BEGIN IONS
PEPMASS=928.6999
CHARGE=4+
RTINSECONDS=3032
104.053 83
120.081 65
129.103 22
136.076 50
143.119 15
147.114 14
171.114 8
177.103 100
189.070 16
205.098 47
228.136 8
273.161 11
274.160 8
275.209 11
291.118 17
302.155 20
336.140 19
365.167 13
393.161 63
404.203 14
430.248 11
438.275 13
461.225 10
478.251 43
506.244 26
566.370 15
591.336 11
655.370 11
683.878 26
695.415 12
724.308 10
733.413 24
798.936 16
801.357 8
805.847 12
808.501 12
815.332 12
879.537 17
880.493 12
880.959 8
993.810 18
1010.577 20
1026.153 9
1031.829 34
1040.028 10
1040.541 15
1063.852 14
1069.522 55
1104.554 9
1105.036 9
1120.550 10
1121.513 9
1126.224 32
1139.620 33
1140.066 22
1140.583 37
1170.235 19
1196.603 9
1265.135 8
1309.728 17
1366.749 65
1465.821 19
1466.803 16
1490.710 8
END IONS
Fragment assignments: {"y1": 147.11, "y2": 275.21, "y3": 438.28, "y4": 566.37, "y5": 695.42, "y6": 808.50, "y7": 879.54, "y8": 1010.58, "y9": 1139.62, "y11": 1309.73, "y11^2+": 655.37, "y12": 1366.75, "y12^2+": 683.88, "y13": 1465.82, "y13^2+": 733.41, "y14^2+": 798.94, "y18^2+": 1040.03, "y19^2+": 1104.55, "y20^2+": 1140.07, "y21^2+": 1196.60, "y22^2+": 1265.14, "y26^3+": 993.81, "y27^3+": 1031.83, "y28^3+": 1069.52, "y30^3+": 1126.22, "b2": 205.10, "b3": 336.14, "b4": 393.16, "b5": 506.24, "y1-18": 129.10, "a2": 177.10, "a4": 365.17, "a5": 478.25, "GI-28 internal": 143.12, "GI internal": 171.11, "MG internal": 189.07, "LN internal": 228.14, "MGI internal": 302.16, "imm(M)": 104.05, "imm(F)": 120.08, "imm(Y)": 136.08}
Proposed sequence: GFMGILNGDYDHLAEGDFYMVGGIEMALEKYKK (confidence 99%)
Chemical formula: C168H251N39O50S3; Error: +6.6 ppm; Intensity explained: 79%; Bonds covered: 24 of 32; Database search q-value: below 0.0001; From protein: ATP synthase subunit beta (atpD, Q72E04); Residues: 434-466; Protein's organism: Nitratidesulfovibrio vulgaris; Residues the ladder does not order: G1-F2, G8-D11, G16-Y19, G23-I24

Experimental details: Species in the dataset: Nitratidesulfovibrio vulgaris str. Hildenborough and Methanococcus maripaludis S2. Recorded for this sample: material: whole cells; medium: CCMA medium, anaerobic, 37 °C; time: stationary phase. Cleavage enzyme: trypsin. Acquisition: HCD on Orbitrap Exploris 480.